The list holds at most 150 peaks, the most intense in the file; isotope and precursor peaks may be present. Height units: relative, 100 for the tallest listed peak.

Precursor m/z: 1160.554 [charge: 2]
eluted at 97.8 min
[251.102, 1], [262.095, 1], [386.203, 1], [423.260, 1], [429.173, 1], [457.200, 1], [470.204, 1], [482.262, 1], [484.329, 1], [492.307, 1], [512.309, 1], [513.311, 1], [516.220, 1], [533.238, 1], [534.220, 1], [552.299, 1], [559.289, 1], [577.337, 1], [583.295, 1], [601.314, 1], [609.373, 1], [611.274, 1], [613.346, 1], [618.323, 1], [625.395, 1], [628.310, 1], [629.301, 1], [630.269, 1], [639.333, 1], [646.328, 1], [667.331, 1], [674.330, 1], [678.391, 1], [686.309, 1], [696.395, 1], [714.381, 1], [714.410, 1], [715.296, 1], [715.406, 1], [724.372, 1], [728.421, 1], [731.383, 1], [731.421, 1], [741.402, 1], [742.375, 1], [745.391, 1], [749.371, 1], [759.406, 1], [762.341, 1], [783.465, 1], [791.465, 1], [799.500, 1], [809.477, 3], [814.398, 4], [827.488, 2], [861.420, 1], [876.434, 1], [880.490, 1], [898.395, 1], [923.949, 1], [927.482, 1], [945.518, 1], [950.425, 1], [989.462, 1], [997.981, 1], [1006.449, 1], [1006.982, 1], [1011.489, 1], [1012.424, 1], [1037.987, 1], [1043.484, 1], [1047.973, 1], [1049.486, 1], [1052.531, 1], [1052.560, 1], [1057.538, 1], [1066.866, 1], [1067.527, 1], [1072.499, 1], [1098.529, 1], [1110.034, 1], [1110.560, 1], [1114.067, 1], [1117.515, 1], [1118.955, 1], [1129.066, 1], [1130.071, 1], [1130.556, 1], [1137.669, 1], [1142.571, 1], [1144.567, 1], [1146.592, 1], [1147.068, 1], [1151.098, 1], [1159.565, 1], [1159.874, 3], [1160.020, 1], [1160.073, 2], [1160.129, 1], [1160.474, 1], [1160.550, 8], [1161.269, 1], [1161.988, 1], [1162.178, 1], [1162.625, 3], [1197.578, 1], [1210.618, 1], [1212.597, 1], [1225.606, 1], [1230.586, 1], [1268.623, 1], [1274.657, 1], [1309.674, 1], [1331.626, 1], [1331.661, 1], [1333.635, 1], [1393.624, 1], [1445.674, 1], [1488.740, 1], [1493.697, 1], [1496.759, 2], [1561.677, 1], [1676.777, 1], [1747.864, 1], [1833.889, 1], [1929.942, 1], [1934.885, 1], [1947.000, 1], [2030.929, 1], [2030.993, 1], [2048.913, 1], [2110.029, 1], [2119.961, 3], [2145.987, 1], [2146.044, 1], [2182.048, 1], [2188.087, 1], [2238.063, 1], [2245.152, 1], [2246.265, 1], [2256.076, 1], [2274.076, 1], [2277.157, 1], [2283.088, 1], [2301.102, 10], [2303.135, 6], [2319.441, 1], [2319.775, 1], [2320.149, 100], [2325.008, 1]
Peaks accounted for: 423.260: y3 +LYK; 552.299: y4 +E; 667.331: y5 +D; 814.398: y6 +F; 927.482: y7 +I; 1230.586: y10 +SSE; 1331.626: y11 +T; 1561.677: y13 +DD; 1934.885: y16 +M(ox)LI; 2048.913: y17 +N; 2119.961: y18 +A; 1110.034: y19++ +V; 386.203: b4; 533.238: b5 +M(ox); 646.328: b6 +L; 759.406: b7 +I; 989.462: b9 +DD; 1393.624: b13; 1212.597: y10-H2O; 2030.929: y17-H2O; 516.220: b5-NH3; 628.310: b6-H2O; 629.301: b6-NH3; 741.402: b7-H2O; 742.375: b7-NH3; 1072.499: b10-H2O; 618.323: a6; 1160.550: p++
Putative IDs:
- TVANM(ox)LIDDTSSEIFDELYK (highly likely)
Modifications: oxidation on M5
Explained intensity: 16%
Backbone bonds with an ion: 14 of 19
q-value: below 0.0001
From protein: Tumor necrosis factor alpha-induced protein 8-like protein 3 (TNFAIP8L3, Q5GJ75)
Taxon: Homo sapiens
Neutral mass: 2319.093 Da

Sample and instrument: Organism: Homo sapiens. Conditions of this sample: material: cerebral cortex; clinical group: chronic traumatic encephalopathy; extract: sarkosyl-insoluble fraction. The protein sample was treated with trypsin for digestion. Instrument used: timsTOF Pro.